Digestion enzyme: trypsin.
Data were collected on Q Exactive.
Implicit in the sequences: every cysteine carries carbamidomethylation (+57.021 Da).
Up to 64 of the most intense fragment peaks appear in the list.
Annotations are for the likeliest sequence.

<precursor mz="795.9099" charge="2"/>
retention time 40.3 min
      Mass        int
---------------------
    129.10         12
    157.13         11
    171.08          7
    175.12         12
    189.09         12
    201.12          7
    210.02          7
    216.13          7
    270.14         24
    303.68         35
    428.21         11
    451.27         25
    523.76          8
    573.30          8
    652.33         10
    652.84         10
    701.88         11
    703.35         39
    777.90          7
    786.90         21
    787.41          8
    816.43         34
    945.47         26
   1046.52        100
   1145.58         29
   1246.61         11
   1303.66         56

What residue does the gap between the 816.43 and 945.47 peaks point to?
Difference 129.04, in line with glutamate (E) (residue mass 129.04).

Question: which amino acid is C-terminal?
Arginine [R].

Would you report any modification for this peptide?
None.

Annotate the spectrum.
  175.12 y_1 +R
  451.27 y_3 +YL
  703.35 y_5 +HD
  816.43 y_6 +I
  945.47 y_7 +E
  1046.52 y_8 +T
  523.76 y_8(2+)
  1145.58 y_9 +V
  573.30 y_9(2+)
  1303.66 y_11 +GT
  652.33 y_11(2+)
  701.88 y_12(2+) +V
  189.09 b_2 +ST
  171.08 b_2-18
  270.14 b_3-18
  428.21 b_5-18
  786.90 prec-18(2+)
  787.41 prec-17(2+)
  201.12 internal-TV
  652.84 y_11(2+) iso1

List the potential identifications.
STVGTVTEIHDYLR
Posterior probability: 99%

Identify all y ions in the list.
y1, y3, y5, y6, y7, y8, y9, y11 and y12.

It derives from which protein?
UvrABC system protein A (uvrA, A0AAX2RNA4, Burkholderia cepacia), residues 96 to 109; it is shared, with other genes numbering 1.